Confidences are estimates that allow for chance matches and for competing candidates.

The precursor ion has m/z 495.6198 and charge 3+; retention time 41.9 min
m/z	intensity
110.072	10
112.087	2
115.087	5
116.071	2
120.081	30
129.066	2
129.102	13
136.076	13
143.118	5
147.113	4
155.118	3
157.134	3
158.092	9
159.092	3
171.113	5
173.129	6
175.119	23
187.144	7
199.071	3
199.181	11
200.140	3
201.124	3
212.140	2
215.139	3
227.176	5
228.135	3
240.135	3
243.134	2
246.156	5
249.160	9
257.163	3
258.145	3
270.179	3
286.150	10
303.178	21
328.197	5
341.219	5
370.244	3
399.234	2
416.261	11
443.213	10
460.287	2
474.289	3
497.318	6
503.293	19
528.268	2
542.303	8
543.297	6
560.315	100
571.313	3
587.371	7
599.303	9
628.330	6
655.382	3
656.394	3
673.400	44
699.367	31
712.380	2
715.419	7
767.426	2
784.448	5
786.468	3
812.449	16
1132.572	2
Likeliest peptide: (+57.02)-AKLEEAILGSIGAR
Match probability: 0.75
Alternatives: AK(+57.02)LEEAILGSIGAR [0.10]
The site of the modification is ambiguous.
Species: Homo sapiens
Matched peaks, assuming the first:
ion	m/z
R-NH3 immonium	112.087
b2-H2O²⁺	120.081
b1	129.066
int. LG-CO	143.118
y1-NH3	158.092
int. LG	171.113
int. SI-CO	173.129
y1	175.119
int. IL-CO	199.181
int. SI	201.124
int. LE-CO	215.139
int. IL	227.176
b2-NH3	240.135
int. LE	243.134
y2	246.156
b2	257.163
int. LGS	258.145
y3-NH3	286.150
y3	303.178
y7-H2O²⁺	328.197
b3	370.244
y4-NH3	399.234
y4	416.261
int. LEEA	443.213
y5	503.293
y6-H2O	542.303
y6	560.315
b5	628.330
y7-H2O	655.382
y7	673.400
b6	699.367
b7	812.449

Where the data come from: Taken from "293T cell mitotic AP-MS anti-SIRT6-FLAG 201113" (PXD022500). The sample derives from Homo sapiens. The study asks how SIRT6 and the anaphase-promoting complex (APC/C) regulate each other during mitosis. HEK293T cells stably expressing FLAG-tagged SIRT6 or an empty vector were arrested in mitosis with paclitaxel, and anti-FLAG immunoprecipitates were analysed by affinity purification mass spectrometry to find SIRT6 interaction partners. Recorded for this sample: strain: HEK293T; material: cells; treatment: paclitaxel (mitotic arrest); time: mitosis; medium: DMEM with 10% fetal bovine serum; extract: anti-FLAG immunoprecipitation, in-gel digest. The digesting enzyme was trypsin. The fragmentation method was HCD, and the measurements were made on Q Exactive HF.